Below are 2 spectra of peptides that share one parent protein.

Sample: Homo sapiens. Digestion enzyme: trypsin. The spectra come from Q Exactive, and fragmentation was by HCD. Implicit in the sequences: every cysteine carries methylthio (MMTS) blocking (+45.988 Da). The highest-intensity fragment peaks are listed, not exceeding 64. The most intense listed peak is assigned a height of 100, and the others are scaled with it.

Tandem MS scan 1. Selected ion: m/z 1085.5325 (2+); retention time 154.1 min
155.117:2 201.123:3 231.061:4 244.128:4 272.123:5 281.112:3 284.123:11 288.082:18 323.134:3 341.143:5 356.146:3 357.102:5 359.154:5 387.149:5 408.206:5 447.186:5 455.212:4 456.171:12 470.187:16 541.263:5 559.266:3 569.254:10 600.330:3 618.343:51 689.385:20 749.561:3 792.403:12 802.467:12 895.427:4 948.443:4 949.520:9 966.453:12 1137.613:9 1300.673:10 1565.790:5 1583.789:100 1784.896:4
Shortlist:
- DDGVSIPGEYTSFLAPISSSK, 99%
Assigned peaks:
155.117 2 n/a
201.123 3 int. SI
231.061 4 b2
244.128 4 int. GVS
272.123 5 int. DGV
281.112 3 n/a
284.123 11 int. PGE
288.082 18 b3
323.134 3 n/a
341.143 5 n/a
356.146 3 n/a
357.102 5 n/a
359.154 5 a4
387.149 5 b4
408.206 5 y4
447.186 5 int. PGEY
455.212 4 n/a
456.171 12 b5-H2O
470.187 16 n/a
541.263 5 n/a
559.266 3 n/a
569.254 10 b6-H2O
600.330 3 y6-H2O
618.343 51 y6
689.385 20 y7
749.561 3 n/a
792.403 12 y15²⁺
802.467 12 y8
895.427 4 n/a
948.443 4 n/a
949.520 9 n/a
966.453 12 n/a
1137.613 9 y11
1300.673 10 y12
1565.790 5 y15-H2O
1583.789 100 y15
1784.896 4 n/a

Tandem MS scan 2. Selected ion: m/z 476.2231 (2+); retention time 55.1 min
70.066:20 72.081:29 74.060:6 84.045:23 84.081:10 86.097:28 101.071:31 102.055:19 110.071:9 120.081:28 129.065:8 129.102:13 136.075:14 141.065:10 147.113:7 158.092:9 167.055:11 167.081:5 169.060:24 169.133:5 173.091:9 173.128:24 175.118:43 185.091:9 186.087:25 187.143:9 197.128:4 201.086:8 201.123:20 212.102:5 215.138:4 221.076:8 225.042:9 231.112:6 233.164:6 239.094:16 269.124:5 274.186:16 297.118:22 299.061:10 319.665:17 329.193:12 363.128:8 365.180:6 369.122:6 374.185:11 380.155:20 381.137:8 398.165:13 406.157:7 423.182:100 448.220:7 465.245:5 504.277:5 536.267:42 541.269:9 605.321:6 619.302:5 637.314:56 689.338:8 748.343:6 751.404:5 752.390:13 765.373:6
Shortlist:
- EGQTICVR, 99%
Assigned peaks:
70.066 20 n/a
72.081 29 immonium V
74.060 6 immonium T
84.045 23 immonium E-H2O
84.081 10 n/a
86.097 28 immonium L/I
101.071 31 immonium Q
102.055 19 a1
110.071 9 n/a
120.081 28 n/a
129.065 8 n/a
129.102 13 n/a
136.075 14 n/a
141.065 10 n/a
147.113 7 n/a
158.092 9 y1-NH3
167.055 11 n/a
167.081 5 n/a
169.060 24 b2-H2O
169.133 5 n/a
173.091 9 n/a
173.128 24 n/a
175.118 43 y1
185.091 9 n/a
186.087 25 int. GQ
187.143 9 int. TI-CO
197.128 4 int. TI-H2O
201.086 8 n/a
201.123 20 n/a
212.102 5 n/a
215.138 4 int. TI
221.076 8 n/a
225.042 9 n/a
231.112 6 n/a
233.164 6 n/a
239.094 16 n/a
269.124 5 n/a
274.186 16 y2
297.118 22 b3-H2O
299.061 10 n/a
319.665 17 n/a
329.193 12 n/a
363.128 8 n/a
365.180 6 n/a
369.122 6 n/a
374.185 11 y6-H2O²⁺
380.155 20 n/a
381.137 8 n/a
398.165 13 b4-H2O
406.157 7 y3-NH3
423.182 100 y3
448.220 7 n/a
465.245 5 n/a
504.277 5 n/a
536.267 42 y4
541.269 9 n/a
605.321 6 n/a
619.302 5 y5-H2O
637.314 56 y5
689.338 8 n/a
748.343 6 y6-NH3
751.404 5 n/a
752.390 13 n/a
765.373 6 y6

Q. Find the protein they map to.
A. Protein arginine N-methyltransferase 5 (PRMT5, O14744).

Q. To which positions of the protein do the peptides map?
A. DDGVSIPGEYTSFLAPISSSK (459-479), EGQTICVR (594-601).

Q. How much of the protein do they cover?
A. 5%, that is 29 of 637 residues.